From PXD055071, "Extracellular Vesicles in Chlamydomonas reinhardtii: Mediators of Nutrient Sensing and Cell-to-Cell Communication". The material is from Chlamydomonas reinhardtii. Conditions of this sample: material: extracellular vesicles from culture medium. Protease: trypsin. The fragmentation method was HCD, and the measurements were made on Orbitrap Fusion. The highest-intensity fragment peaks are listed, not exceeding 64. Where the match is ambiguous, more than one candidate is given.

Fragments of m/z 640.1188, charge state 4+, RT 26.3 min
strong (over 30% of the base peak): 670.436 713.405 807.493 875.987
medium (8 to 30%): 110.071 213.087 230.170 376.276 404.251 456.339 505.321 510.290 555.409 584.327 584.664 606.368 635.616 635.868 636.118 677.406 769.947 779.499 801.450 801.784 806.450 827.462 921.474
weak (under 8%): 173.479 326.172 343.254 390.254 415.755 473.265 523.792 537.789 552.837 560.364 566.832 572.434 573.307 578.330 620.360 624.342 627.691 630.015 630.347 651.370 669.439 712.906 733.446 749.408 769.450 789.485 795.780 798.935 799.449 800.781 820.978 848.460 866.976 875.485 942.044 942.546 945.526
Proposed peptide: [TMT6plex]-LIVDHPDIFK[TMT6plex]DEATEK[TMT6plex]
Reliability: 99%
Chemical formula: C108[13C]12H192N23[15N]3O34; Error: +2.1 ppm; Matched intensity: 84%; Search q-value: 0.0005; Species: Chlamydomonas reinhardtii; Measured neutral mass: 2556.446 Da; Order not shown by the fragments: F9-K10
Annotation: 110.071 immonium H | 213.087 internal PD | 230.170 whole tag | 326.172 internal PDI | 343.254 b1+ | 376.276 y1+ | 404.251 b5++ | 456.339 b2+ | 505.321 y2+ | 510.290 b7++ | 555.409 b3+ | 566.832 b8++ | 584.327 y11+++ | 584.664 y11+++ 13C | 606.368 y3+ | 620.360 internal FK[TMT6plex]D | 627.691 b12+++ | 630.015 y12+++ | 630.347 y12+++ 13C | 635.616 parent-H2O++++ | 635.868 parent-NH3++++ | 636.118 parent-NH3++++ 13C | 651.370 b13+++ | 670.436 b4+ | 677.406 y4+ | 713.405 y8++ | 733.446 internal DIFK[TMT6plex] | 749.408 internal FK[TMT6plex]DE | 769.947 y9++ | 779.499 a5+ | 789.485 b5-H2O+ | 806.450 y5+ | 807.493 b5+ | 827.462 y10++ | 866.976 y11-H2O++ | 875.987 y11++ | 921.474 y6+ | 945.526 internal PDIFK[TMT6plex]D